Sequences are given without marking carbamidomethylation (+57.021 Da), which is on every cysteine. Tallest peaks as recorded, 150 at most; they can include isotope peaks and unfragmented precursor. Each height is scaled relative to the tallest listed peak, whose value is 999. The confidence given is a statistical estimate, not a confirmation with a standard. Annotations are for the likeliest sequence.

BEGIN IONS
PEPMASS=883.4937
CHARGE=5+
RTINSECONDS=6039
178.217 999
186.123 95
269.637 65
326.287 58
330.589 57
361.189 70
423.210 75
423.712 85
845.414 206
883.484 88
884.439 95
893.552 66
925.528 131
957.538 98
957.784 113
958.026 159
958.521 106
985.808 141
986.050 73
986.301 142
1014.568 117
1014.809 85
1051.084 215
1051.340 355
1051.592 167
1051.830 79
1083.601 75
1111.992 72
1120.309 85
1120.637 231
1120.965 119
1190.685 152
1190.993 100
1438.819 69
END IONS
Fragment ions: y6 845.414; y6^2+ 423.210; y23^3+ 925.528; b3 +NVF 361.189; b30^3+ 1120.309; a2 186.123; b30^3+ M+1 1120.637; b30^3+ M+2 1120.965
Match: NVFIIGATNRPDIIDPAILRPGRLDQLIYIPLPDEK[+114.0429]SR, 0.60
Observed mass: 4412.432 Da

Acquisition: Derived from Homo sapiens. Recorded for this sample: strain: HEK293T; material: cells; genotype: mysterin ATPase mutant (K2426A/K2775A) overexpression; extract: K-ε-GG ubiquitin remnant peptide enrichment. The enzyme used for digestion was trypsin. Instrument used: Orbitrap Fusion Lumos. Fragmentation used: HCD.